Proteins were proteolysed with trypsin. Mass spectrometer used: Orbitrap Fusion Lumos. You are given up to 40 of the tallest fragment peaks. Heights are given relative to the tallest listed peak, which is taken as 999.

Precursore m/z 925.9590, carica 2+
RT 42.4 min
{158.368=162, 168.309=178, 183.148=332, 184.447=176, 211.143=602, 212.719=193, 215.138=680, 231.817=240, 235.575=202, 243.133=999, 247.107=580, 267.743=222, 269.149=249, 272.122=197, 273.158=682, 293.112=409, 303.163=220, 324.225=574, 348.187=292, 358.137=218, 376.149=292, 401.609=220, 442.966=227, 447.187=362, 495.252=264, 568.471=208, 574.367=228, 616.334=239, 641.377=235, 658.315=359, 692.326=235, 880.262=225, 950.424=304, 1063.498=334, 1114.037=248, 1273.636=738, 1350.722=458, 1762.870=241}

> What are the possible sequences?
IEYTAPIIYEYFSNK, 99%

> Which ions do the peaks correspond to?
ion	m/z
a2	215.138
b2	243.133
PII internal	324.225
y3	348.187
y4	495.252
PIIYE internal	616.334
y5	658.315
y7	950.424
y8	1063.498
y10	1273.636